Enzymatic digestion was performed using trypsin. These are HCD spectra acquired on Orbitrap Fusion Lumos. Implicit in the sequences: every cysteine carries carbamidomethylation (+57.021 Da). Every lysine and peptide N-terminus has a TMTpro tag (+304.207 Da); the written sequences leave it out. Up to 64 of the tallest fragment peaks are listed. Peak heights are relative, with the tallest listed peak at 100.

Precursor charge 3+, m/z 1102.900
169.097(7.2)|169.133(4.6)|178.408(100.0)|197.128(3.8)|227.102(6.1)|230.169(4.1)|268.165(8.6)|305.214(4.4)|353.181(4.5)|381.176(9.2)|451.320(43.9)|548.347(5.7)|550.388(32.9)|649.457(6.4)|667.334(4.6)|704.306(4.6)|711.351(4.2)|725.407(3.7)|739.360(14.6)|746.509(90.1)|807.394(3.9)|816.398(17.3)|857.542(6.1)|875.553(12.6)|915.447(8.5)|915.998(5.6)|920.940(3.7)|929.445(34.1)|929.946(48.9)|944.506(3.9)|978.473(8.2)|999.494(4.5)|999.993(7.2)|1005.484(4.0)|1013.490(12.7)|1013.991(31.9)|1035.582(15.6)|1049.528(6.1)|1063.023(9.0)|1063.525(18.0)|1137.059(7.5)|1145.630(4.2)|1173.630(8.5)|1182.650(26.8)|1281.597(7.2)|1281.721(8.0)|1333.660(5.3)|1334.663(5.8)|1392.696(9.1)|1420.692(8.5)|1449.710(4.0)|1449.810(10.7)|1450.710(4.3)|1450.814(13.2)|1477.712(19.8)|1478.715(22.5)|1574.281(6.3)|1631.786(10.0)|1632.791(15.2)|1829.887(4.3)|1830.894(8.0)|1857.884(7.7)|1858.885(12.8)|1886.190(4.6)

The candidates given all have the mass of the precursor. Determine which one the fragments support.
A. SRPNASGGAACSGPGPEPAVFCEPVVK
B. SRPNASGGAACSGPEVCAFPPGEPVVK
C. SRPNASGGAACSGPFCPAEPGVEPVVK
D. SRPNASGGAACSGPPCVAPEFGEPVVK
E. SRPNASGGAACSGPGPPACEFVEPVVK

SRPNASGGAACSGPGPEPAVFCEPVVK, option A. Totals of matched b and y ions: 23 for A, 12 for B, 12 for C, 12 for D and 14 for E.

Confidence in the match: 99%
What each peak is: y1 451.320 | y2 550.388 | y3 649.457 | y4 746.509 | y5 875.553 | y6 1035.582 | y7 1182.650 | y8 1281.721 | y10 1449.810 | y10(2+) 725.407 | b2 548.347 | b10 1173.630 | b11 1333.660 | b11(2+) 667.334 | b12 1420.692 | b13 1477.712 | b13(2+) 739.360 | b15 1631.786 | b15(2+) 816.398 | b17 1857.884 | b17(2+) 929.445 | b19(2+) 1013.490 | b20(2+) 1063.023 | y5-H2O 857.542 | y26-NH3(2+) 1449.710 | b15-H2O(2+) 807.394 | b17-NH3(2+) 920.940 | a10 1145.630 | a12 1392.696 | a17 1829.887 | PA internal 169.097 | PV-CO internal 169.133 | PV internal 197.128 | PE internal 227.102 | PAV internal 268.165 | PGPE internal 381.176 | PAVFCE internal 704.306 | whole tag 305.214 | b17(2+) 13C 929.946 | b20(2+) 13C 1063.525 | b11 13C 1334.663 | y10 13C 1450.814 | b13 13C 1478.715 | b15 13C 1632.791 | a17 13C 1830.894 | b17 13C 1858.885